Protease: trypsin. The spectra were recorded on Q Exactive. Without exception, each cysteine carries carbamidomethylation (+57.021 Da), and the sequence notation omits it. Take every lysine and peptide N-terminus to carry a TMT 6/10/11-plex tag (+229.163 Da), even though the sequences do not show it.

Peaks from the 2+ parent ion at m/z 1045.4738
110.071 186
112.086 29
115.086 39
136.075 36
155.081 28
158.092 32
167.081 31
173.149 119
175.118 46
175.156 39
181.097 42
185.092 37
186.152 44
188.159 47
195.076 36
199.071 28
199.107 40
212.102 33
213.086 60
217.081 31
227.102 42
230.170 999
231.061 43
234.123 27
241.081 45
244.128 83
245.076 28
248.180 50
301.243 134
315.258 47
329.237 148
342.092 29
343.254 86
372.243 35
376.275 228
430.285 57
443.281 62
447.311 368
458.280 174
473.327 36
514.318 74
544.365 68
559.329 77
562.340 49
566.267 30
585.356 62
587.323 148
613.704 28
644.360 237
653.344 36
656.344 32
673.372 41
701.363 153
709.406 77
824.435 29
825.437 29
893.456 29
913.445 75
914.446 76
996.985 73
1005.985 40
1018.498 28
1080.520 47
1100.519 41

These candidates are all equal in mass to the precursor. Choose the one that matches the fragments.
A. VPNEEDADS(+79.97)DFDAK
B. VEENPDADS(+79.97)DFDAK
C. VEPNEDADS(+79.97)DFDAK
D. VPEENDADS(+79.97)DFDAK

Answer: B, VEENPDADS(+79.97)DFDAK. b and y ions with a match: 7 for A, 10 for B, 8 for C and 7 for D.

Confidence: very strong, 99%
Annotated peaks:
230.170 → intact tag
301.243 → a1
329.237 → b1
376.275 → y1
430.285 → a2
447.311 → y2
458.280 → b2
559.329 → a3
562.340 → y3
587.323 → b3
673.372 → a4
701.363 → b4
709.406 → y4
824.435 → y5
825.437 → y5 M+1
893.456 → y6-H3PO4
913.445 → b6
914.446 → b6 M+1